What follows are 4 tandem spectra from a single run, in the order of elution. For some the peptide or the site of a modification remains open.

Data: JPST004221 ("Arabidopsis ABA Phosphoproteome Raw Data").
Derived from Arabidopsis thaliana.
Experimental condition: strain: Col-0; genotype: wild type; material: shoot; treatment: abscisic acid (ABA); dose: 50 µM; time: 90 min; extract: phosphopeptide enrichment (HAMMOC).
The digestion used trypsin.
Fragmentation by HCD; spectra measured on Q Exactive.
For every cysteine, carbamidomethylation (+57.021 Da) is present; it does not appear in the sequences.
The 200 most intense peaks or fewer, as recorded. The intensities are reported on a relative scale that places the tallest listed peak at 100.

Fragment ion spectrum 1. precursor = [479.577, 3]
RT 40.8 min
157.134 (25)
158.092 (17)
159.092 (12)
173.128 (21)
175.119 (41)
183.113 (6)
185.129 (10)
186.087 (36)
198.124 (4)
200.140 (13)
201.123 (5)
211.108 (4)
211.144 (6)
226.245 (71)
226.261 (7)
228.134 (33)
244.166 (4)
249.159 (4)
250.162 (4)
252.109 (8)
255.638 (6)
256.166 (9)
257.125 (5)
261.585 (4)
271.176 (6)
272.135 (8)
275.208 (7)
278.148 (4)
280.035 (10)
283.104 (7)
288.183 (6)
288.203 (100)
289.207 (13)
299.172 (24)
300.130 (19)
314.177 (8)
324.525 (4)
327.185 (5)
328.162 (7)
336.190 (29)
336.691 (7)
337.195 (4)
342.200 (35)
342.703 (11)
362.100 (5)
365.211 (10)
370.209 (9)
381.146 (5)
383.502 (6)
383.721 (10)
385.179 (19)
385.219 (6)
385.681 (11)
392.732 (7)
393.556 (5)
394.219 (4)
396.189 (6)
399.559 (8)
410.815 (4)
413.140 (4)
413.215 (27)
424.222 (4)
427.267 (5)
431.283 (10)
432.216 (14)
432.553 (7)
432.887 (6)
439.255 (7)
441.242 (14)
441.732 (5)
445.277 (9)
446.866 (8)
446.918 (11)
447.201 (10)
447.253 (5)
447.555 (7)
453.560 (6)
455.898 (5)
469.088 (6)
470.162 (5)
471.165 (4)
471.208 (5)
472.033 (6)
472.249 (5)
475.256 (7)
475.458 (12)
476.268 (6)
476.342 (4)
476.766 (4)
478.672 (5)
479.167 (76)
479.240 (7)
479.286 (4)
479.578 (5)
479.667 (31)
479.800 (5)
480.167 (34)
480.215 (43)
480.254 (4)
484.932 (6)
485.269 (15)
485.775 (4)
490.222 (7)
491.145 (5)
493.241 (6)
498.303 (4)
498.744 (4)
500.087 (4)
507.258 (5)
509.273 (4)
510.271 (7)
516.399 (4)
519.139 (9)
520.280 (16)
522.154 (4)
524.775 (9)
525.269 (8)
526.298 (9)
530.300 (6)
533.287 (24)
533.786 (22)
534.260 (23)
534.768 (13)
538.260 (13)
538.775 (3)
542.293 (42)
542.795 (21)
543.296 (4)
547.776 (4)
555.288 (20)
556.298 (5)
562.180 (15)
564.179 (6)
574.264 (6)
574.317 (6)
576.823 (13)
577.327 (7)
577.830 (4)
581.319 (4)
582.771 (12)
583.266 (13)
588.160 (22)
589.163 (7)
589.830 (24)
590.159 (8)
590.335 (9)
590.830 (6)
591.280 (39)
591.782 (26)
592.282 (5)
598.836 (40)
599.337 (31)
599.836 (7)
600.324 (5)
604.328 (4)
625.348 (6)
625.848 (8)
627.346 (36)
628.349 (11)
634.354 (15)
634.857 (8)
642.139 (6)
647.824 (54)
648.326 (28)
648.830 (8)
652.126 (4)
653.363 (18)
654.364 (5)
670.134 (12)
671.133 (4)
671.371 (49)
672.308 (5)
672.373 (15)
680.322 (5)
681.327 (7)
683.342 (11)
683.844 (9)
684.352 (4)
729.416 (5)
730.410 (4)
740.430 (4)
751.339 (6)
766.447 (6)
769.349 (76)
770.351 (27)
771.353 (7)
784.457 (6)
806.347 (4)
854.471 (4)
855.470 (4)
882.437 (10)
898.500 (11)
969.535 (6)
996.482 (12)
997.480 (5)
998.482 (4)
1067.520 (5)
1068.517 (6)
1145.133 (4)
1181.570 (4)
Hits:
* AAINANLPETS(ph)KK | more likely than not
* AAINANLPET(ph)SKK | less likely
Same sequence; the site is what is uncertain.
Measured neutral mass: 1435.709 Da
Annotated peaks, assuming the first: b3 (256.166); y2 (275.208); internal AIN (299.172); internal NAN (300.130); y6-H3PO4^2 (336.190); y6-H3PO4^2+i (336.691); y6-H3PO4^2+2i (337.195); b4 (370.209); y6^2 (385.179); y6^2+i (385.681); y7-H3PO4^2 (392.732); internal INAN (413.215); b5-NH3 (424.222); y11^3 (432.216); y11^3+i (432.553); y11^3+2i (432.887); b5 (441.242); y4-H3PO4 (445.277); p-H3PO4^3 (446.918); p-H3PO4^3+i (447.253); y12^3 (455.898); p^3 (479.578); y9-H3PO4^2 (485.269); y9-H3PO4^2+i (485.775); y8^2 (498.744); y9^2 (534.260); b6-NH3 (538.260); y10-H3PO4^2 (542.293); y10-H3PO4^2+i (542.795); y10-H3PO4^2+2i (543.296); b6 (555.288); y5-H3PO4 (574.317); y10-NH3^2 (582.771); y10^2 (591.280); y10^2+i (591.782); y10^2+2i (592.282); y11-H3PO4^2 (598.836); y11-H3PO4^2+i (599.337); y11-H3PO4^2+2i (599.836); y12-H3PO4^2 (634.354); y12-H3PO4^2+i (634.857); y11^2 (647.824); y11^2+i (648.326); y11^2+2i (648.830); y6-H3PO4 (671.371); y6-H3PO4+i (672.373); y12^2 (683.342); y12^2+i (683.844); y12^2+2i (684.352); y6-H2O (751.339); y6 (769.349); y6+i (770.351); y6+2i (771.353); y7-H3PO4 (784.457); y7 (882.437); y8-H3PO4 (898.500); y9-H3PO4 (969.535); y8 (996.482); y8+i (997.480); y8+2i (998.482); y9 (1067.520); y9+i (1068.517)

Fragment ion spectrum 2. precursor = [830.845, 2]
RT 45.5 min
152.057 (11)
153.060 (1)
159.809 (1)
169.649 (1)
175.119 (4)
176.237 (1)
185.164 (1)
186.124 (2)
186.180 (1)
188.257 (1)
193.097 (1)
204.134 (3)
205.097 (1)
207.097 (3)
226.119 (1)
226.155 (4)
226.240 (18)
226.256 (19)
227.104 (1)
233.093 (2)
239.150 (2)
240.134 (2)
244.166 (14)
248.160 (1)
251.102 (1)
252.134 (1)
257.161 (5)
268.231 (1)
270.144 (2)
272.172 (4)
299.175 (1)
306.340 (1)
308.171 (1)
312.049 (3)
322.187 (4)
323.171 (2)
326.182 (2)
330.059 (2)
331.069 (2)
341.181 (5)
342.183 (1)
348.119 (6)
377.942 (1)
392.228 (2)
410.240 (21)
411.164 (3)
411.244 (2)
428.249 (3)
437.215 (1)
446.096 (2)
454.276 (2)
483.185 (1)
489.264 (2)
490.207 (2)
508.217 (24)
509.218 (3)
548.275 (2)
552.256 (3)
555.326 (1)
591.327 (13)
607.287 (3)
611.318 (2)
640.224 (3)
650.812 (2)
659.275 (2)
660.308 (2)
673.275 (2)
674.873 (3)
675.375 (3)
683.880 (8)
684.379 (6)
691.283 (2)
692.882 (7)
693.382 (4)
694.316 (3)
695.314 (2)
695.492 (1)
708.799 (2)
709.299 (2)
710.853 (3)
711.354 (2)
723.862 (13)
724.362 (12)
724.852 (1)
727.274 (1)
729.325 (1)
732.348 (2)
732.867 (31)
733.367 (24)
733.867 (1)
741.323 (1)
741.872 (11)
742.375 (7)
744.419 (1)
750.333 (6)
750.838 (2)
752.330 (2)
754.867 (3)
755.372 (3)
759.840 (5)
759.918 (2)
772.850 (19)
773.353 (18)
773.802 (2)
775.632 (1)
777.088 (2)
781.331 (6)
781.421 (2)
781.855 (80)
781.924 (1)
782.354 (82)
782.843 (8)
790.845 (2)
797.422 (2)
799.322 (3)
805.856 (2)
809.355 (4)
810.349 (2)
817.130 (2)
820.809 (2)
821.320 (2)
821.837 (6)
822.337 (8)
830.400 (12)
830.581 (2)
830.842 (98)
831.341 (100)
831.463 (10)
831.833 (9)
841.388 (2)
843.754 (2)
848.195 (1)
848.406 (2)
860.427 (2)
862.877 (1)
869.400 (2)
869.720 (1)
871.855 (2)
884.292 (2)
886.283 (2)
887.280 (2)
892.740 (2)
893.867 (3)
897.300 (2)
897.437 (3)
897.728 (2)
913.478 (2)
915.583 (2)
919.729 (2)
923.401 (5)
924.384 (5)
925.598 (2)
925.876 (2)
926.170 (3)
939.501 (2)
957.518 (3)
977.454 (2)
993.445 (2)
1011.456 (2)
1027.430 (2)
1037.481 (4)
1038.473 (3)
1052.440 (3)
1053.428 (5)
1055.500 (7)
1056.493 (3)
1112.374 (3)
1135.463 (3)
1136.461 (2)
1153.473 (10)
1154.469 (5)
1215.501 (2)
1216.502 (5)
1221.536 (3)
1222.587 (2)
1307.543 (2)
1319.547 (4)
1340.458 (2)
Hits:
* KQS(ph)KT(ph)SFSVPS(ph)PK | about even
* KQS(ph)KTS(ph)FSVPS(ph)PK | about even
Same sequence; the site is what is uncertain.
Measured neutral mass: 1659.675 Da
Annotated peaks, assuming the first: y2-H2O (226.155); b2-H2O (239.150); b2-NH3 (240.134); y2 (244.166); b2 (257.161); b3-H3PO4 (326.182); y4-H3PO4 (410.240); y3 (411.164); y4-H3PO4+i (411.244); b4-H3PO4 (454.276); y4-H2O (490.207); y4 (508.217); y4+i (509.218); b4 (552.256); y5 (607.287); y6 (694.316); y6+i (695.314); b12-H3PO4^2 (708.799); b12-H3PO4^2+i (709.299); p-H3PO4^2 (781.855); p-H3PO4^2+i (782.354); p-H2O^2 (821.837); p-NH3^2 (822.337); p^2 (830.842); p^2+i (831.341); y7 (841.388); b7-H3PO4 (869.400); y9-H3PO4 (1011.456); b9-H3PO4 (1055.500); b9-H2O (1135.463); b9-H2O+i (1136.461); b9 (1153.473); b9+i (1154.469); b11-H3PO4 (1319.547)

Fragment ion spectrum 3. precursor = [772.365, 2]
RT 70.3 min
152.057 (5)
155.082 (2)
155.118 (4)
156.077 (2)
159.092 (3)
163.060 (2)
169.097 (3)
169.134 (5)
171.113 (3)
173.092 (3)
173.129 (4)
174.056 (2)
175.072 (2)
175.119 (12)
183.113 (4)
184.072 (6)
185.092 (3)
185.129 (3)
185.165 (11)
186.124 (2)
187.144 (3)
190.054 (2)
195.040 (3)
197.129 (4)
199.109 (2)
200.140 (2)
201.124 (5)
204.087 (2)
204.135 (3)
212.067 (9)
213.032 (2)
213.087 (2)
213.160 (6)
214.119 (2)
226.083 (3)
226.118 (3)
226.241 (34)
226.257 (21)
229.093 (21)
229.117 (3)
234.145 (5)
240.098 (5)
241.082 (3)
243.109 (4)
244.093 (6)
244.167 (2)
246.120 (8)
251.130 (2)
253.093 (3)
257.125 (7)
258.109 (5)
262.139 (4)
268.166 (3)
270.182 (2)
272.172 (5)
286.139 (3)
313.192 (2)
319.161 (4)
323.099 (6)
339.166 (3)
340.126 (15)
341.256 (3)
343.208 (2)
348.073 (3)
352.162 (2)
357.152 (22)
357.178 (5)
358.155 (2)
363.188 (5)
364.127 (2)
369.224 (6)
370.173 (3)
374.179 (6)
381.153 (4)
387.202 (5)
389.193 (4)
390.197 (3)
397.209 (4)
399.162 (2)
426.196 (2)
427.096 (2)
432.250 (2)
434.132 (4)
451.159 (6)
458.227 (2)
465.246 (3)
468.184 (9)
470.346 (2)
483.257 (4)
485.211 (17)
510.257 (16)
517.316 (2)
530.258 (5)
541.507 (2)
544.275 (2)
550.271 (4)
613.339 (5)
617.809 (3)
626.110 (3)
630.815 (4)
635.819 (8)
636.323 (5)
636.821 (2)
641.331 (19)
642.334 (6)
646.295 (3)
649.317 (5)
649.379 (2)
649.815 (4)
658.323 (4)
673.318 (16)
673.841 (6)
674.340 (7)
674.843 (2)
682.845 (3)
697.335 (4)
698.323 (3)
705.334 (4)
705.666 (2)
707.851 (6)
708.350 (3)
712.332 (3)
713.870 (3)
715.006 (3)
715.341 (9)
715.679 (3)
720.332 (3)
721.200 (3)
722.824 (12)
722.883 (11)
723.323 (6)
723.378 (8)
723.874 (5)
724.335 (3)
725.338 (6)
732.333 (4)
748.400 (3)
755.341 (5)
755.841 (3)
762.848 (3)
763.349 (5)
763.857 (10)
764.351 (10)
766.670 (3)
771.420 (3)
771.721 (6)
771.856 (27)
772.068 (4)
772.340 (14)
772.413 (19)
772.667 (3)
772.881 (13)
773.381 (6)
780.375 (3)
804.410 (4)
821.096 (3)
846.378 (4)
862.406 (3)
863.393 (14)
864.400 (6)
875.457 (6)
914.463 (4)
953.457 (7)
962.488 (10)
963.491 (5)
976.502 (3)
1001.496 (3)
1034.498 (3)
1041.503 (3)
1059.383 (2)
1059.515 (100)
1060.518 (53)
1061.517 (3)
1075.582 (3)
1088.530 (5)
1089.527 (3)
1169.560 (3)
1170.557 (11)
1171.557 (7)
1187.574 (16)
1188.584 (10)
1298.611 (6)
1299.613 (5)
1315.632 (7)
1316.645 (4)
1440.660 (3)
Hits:
* NNQQPVW(kyn)YFTDK | highly likely
Explained intensity: 40%
Measured neutral mass: 1542.715 Da
Annotated peaks: Imm-W (159.092); internal PV-CO (169.134); internal PV (197.129); b2-NH3 (212.067); internal QP (226.118); b2 (229.093); internal NQ (243.109); internal QQ (257.125); y2 (262.139); b3-NH3 (340.126); b3 (357.152); b3+i (358.155); y3 (363.188); internal PVW(kyn) (387.202); b4-NH3 (468.184); b4 (485.211); y4 (510.257); y8^2 (530.258); y10-H2O^2 (649.317); y10-H2O^2+i (649.815); y10^2 (658.323); y5 (673.318); internal PVW(kyn)YF (697.335); y11^2 (715.341); p-NH3^2 (763.857); y6 (863.393); y6+i (864.400); y8-H2O (1041.503); y8 (1059.515); y8+i (1060.518); y8+2i (1061.517); y9-H2O (1169.560); y9-NH3 (1170.557); y9-NH3+i (1171.557); y9 (1187.574); y9+i (1188.584); y10-NH3 (1298.611); y10-NH3+i (1299.613); y10 (1315.632); y10+i (1316.645)

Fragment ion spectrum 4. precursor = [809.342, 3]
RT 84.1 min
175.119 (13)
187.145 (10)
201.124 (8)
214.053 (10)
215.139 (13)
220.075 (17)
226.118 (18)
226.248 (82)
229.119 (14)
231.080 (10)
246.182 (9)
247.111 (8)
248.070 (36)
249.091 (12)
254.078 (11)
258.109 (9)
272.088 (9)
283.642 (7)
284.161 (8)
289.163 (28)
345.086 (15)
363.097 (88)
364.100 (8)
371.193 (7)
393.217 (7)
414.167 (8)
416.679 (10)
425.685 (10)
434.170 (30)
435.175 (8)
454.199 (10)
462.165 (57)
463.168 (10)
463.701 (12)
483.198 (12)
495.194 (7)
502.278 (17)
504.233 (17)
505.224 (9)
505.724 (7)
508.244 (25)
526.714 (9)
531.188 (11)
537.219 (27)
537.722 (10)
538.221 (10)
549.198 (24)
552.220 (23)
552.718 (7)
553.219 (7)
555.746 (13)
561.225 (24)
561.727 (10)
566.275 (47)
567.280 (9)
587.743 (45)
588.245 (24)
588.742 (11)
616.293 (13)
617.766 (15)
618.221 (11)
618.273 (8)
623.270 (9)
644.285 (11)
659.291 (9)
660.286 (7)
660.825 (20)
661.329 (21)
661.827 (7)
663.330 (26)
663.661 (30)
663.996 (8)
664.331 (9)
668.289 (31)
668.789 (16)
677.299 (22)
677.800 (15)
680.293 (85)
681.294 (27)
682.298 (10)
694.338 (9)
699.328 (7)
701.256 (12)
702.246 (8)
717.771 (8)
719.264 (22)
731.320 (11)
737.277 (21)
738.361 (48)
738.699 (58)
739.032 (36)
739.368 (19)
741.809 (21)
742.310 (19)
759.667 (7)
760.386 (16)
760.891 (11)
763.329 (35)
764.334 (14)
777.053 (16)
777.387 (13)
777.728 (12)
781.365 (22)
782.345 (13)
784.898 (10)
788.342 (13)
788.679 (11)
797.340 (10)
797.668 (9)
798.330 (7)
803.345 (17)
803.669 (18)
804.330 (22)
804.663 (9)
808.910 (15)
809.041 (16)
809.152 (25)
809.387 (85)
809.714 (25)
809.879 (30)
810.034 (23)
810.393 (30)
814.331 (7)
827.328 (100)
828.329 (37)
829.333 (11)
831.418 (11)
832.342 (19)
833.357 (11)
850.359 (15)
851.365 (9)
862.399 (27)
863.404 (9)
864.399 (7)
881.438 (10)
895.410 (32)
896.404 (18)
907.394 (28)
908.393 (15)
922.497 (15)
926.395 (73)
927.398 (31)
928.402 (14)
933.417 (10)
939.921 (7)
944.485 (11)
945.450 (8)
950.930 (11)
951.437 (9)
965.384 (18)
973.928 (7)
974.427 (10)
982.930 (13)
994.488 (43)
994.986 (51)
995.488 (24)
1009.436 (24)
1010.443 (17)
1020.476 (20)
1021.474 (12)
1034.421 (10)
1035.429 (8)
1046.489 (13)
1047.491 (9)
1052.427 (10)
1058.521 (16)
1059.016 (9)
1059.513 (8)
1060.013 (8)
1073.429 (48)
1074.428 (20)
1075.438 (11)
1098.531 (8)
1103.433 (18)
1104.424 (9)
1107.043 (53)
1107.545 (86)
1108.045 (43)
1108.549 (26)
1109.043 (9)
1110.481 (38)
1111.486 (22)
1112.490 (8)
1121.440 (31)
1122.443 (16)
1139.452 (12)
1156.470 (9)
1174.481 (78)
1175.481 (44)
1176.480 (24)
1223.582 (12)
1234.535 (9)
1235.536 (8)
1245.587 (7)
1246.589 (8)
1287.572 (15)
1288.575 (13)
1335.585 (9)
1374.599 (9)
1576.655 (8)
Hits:
* CSDVSSTIDSSLTM(ox)VMGDDM(diox)VK | about even
* CSDVSSTIDSSLTM(ox)VM(diox)GDDMVK | less likely
* CSDVSSTIDSSLTMVM(diox)GDDM(ox)VK | less likely
Same sequence; the site is what is uncertain.
Measured neutral mass: 2425.004 Da
Annotated peaks, assuming the first: a2 (220.075); y2 (246.182); b2 (248.070); b3-H2O (345.086); b3 (363.097); b3+i (364.100); y7^2 (414.167); a4 (434.170); internal M(ox)VMG (435.175); b4 (462.165); b4+i (463.168); y8^2 (463.701); b5-H2O (531.188); y9^2 (537.219); y9^2+i (537.722); y9^2+2i (538.221); b5 (549.198); y10-CH4SO^2 (555.746); y10^2 (587.743); y10^2+i (588.245); y10^2+2i (588.742); b6-H2O (618.221); y11^2 (644.285); b7-H2O (719.264); y13^2 (731.320); b7 (737.277); p-H2O^3 (803.345); p-NH3^3 (803.669); y7 (827.328); y7+i (828.329); y7+2i (829.333); b8 (850.359); b8+i (851.365); y8 (926.395); y8+i (927.398); y8+2i (928.402); y18-CH4SO^2 (950.930); y18-CH4SO^2+i (951.437); b9 (965.384); y18-H2O^2 (973.928); y18-H2O^2+i (974.427); y18^2 (982.930); y9-CH4SO (1009.436); y9-CH4SO+i (1010.443); b10 (1052.427); y9 (1073.429); y9+i (1074.428); y9+2i (1075.438); y10-CH4SO (1110.481); y10-CH4SO+i (1111.486); y10-CH4SO+2i (1112.490); b11-H2O (1121.440); b11-H2O+i (1122.443); b11 (1139.452); y10-H2O (1156.470); y10 (1174.481); y10+i (1175.481); y10+2i (1176.480); b12-H2O (1234.535); b12-H2O+i (1235.536); y11 (1287.572); y11+i (1288.575); b13-H2O (1335.585); y12 (1374.599); y14 (1576.655)